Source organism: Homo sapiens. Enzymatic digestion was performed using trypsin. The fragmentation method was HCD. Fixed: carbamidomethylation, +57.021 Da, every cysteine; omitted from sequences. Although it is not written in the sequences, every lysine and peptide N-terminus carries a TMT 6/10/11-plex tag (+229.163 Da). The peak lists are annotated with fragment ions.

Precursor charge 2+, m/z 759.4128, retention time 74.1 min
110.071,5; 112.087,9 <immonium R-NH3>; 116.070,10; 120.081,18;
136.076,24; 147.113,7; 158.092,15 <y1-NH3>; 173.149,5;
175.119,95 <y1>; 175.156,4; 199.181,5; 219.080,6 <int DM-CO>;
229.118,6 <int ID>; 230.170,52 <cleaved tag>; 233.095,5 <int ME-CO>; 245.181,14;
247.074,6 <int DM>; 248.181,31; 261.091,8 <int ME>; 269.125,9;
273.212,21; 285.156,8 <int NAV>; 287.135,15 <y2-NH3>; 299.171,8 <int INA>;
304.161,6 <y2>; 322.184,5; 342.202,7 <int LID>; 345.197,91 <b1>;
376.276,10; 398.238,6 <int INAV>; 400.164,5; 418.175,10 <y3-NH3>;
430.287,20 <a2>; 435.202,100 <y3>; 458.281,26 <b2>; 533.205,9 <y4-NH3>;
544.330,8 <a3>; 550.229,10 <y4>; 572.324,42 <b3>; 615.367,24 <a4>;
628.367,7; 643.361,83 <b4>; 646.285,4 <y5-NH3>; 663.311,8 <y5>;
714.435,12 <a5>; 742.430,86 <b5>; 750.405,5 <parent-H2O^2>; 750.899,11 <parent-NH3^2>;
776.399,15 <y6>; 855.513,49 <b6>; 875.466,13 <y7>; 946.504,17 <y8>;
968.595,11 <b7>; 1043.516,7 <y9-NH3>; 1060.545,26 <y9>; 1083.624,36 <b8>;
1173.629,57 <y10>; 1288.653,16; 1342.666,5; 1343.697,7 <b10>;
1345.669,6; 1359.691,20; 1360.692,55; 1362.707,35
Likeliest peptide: DINAVLIDMER
Posterior probability: 0.99
Modifications: only the fixed ones | Chemical formula: C62[13C]4H113N16[15N]O21S | Calculated monoisotopic mass: 1516.8122 Da | Precursor error: -0.8 ppm | Share of listed intensity explained: 77% | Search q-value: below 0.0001 | Protein match: Double-stranded RNA-specific adenosine deaminase (ADAR, P55265) | Position in protein: 329-339 | Neutral mass: 1516.811 Da